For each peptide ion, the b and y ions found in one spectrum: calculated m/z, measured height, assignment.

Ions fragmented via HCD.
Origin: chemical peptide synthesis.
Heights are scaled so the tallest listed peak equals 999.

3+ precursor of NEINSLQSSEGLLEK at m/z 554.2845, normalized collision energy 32
147.1128	999	y1
244.0928	659	b2
276.1554	116	y2
357.1768	524	b3
388.2134	153	y7 2+
389.2395	328	y3
431.7295	7	y8 2+
495.7588	111	y9 2+
502.3235	111	y4
558.2518	474	b5
559.3450	459	y5
595.8168	39	y11 2+
652.8383	55	y12 2+
671.3359	145	b6
688.3876	162	y6
775.4196	408	y7
862.4517	749	y8

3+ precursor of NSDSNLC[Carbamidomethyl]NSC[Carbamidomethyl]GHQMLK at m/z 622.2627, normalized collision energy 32
147.1128	941	y1
202.0822	999	b2
260.1969	264	y2
317.1092	198	b3
391.2374	200	y3
404.1412	57	b4
437.2071	95	y7 2+
480.7231	211	y8 2+
518.1841	17	b5
519.2960	121	y4
537.7446	273	y9 2+
617.7599	568	y10 2+
631.2682	31	b6
656.3549	31	y5
674.3019	392	y11 2+
713.3763	496	y6
731.3234	125	y12 2+
774.8394	344	y13 2+
832.3529	445	y14 2+
873.4070	261	y7
875.8689	331	y15 2+
960.4390	469	y8
1074.4819	290	y9
1234.5126	181	y10
1347.5967	57	y11

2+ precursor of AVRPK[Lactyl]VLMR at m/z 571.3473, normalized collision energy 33
171.1128	189	b2
175.1190	837	y1
306.1594	41	y2
312.6950	81	b5 2+
327.2139	287	b3
362.2292	52	b6 2+
408.2440	241	y6 2+
418.7713	27	b7 2+
419.2435	56	y3
484.2915	13	b8 2+
486.2946	77	y7 2+
518.3119	45	y4
535.8288	31	y8 2+
624.3828	70	b5
718.4280	38	y5
723.4512	290	b6
815.4808	999	y6
836.5353	374	b7
967.5757	411	b8

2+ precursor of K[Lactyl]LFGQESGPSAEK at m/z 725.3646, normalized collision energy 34
147.1128	372	y1
276.1554	108	y2
314.2074	626	b2
347.1925	118	y3
461.2758	390	b3
531.2773	285	y5
588.2988	296	y6
675.3308	410	y7
804.3734	309	y8
932.4319	127	y9
989.4534	660	y10
1136.5219	999	y11
1249.6060	218	y12